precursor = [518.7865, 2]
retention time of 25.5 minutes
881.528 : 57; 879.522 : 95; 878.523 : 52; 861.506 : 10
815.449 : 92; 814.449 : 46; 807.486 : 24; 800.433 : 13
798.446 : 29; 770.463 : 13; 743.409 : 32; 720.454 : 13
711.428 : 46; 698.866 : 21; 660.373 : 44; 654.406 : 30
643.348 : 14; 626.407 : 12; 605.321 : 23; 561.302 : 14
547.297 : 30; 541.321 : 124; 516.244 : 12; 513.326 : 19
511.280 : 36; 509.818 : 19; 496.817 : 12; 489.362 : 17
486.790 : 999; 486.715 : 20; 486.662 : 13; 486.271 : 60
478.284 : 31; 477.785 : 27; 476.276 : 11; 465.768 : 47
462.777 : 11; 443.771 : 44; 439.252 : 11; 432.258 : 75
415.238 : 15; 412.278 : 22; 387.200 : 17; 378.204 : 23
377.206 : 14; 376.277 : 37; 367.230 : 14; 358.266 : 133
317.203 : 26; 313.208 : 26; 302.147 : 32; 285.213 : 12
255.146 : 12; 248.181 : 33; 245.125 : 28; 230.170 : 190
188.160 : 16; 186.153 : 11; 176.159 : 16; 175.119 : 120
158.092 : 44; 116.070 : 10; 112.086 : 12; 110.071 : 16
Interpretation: (tmt)-M(ox)VEIGSR (0.90)
Modified residues: a TMT 6/10/11-plex tag on the N-terminus and oxidation on M1
Calculated mass: 1035.5586 Da
Precursor error: -0.1 ppm
Cleavages seen: 4 of 6
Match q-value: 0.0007
Measured neutral mass: 1035.558 Da
Order taken from the database: I4-S6
Marked peaks:
mz,ion
175.12,y1
432.26,y4
561.30,y5
660.37,y6
377.21,b1
476.28,b2
605.32,b3
158.09,y1-NH3
245.13,y2-NH3
302.15,y3-NH3
643.35,y6-NH3
412.28,b2-CH4SO
541.32,b3-CH4SO
654.41,b4-CH4SO
711.43,b5-CH4SO
486.79,precursor-CH4SO(2+)
112.09,Imm-R-NH3
230.17,cleaved tag

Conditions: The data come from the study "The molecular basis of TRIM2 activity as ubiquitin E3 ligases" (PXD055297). The study covers Homo sapiens and Mus musculus. Digest: trypsin. Fragmentation mode: HCD.